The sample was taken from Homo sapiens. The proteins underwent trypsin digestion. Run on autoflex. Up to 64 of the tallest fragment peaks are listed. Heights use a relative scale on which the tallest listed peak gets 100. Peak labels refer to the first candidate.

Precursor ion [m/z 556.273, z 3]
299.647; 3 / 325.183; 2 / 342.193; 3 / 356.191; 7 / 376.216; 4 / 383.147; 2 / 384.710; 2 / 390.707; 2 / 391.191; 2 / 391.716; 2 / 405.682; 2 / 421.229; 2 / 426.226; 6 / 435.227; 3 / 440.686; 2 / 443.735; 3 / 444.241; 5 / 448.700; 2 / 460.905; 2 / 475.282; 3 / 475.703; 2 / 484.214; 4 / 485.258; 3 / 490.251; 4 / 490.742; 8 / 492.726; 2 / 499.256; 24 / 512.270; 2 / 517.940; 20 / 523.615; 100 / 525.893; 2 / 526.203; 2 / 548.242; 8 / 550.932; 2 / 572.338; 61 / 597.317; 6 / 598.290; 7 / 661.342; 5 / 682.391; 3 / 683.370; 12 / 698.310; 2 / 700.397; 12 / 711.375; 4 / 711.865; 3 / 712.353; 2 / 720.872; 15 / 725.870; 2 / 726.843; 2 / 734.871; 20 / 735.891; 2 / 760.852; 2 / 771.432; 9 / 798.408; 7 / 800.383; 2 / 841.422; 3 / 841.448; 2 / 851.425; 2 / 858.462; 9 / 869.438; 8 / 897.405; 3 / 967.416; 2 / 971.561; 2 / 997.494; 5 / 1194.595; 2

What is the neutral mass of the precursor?
1665.797 Da, found by subtracting 1.00728 from the m/z and multiplying the difference by 3.

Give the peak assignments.
b5-H3PO4(2+) 299.647; int(QPV) 325.183; y6-NH3(2+) 342.193; b6-H3PO4(2+) 356.191; y3 376.216; y8-NH3(2+) 421.229; b8-H3PO4(2+) 435.227; b7(2+) 448.700; y4 475.282; b8-NH3(2+) 475.703; b8(2+) 484.214; b9-H3PO4(2+) 499.256; parent-H3PO4(3+) 523.615; b9(2+) 548.242; y5 572.338; b11-H3PO4(2+) 597.317; b5-H3PO4 598.290; b12-H3PO4(2+) 661.342; y6-H2O 682.391; y6-NH3 683.370; y6 700.397; b6-H3PO4 711.375; b13-H3PO4(2+) 711.865; y13-H3PO4(2+) 720.872; b13(2+) 760.852; y7 771.432; b7-H3PO4 798.408; y8-NH3 841.448; y8 858.462; b8-H3PO4 869.438; b8 967.416; y9 971.561; b9-H3PO4 997.494

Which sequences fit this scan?
KS[Phospho]REDLSAQPVQTK (near certain)

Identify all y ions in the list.
y3, y4, y5, y6, y7, y8 and y9.

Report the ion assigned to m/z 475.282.
The signal at m/z 475.282 corresponds to y4, namely the last 4 residues (VQTK), charge 1+.